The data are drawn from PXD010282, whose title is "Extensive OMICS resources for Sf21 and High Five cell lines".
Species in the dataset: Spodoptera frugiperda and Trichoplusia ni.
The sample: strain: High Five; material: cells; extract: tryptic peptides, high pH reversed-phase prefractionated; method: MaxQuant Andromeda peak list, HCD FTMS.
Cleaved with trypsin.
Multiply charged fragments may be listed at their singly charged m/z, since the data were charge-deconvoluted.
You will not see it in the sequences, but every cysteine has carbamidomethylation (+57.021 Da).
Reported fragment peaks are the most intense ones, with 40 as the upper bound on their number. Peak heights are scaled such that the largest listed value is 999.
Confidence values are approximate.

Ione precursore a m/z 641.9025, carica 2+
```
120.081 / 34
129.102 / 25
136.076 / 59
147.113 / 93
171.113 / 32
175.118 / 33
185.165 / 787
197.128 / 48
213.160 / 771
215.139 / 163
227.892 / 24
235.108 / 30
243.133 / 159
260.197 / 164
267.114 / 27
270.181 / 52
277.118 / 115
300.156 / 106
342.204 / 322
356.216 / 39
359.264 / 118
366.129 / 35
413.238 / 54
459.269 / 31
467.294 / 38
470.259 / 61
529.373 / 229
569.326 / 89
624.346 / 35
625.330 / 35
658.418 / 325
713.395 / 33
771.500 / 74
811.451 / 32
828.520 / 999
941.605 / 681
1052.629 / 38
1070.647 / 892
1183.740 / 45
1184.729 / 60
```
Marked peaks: 147.113 y1 +K, 260.197 y2 +L, 359.264 y3 +V, 529.373 y5 +GL, 658.418 y6 +E, 771.500 y7 +L, 828.520 y8 +G, 941.605 y9 +L, 1070.647 y10 +E, 1183.740 y11 +L, 213.160 b2 +VL, 342.204 b3 +E, 811.451 b8, 129.102 y1-H2O, 1052.629 y10-H2O, 185.165 a2, 171.113 int(LG), 215.139 int(LE-CO), 243.133 int(LE), 270.181 int(GLV), 300.156 int(ELG), 356.216 int(LEL), 413.238 int(LELG)
Best hit: VLELGLEGLVLK (confidence 0.99)
PTMs: none
Molecular formula: C60H107N13O17
Calculated monoisotopic mass: 1281.7908 Da
Precursor mass error: -0.3 ppm
Explained intensity: 89%
Neutral mass: 1281.790 Da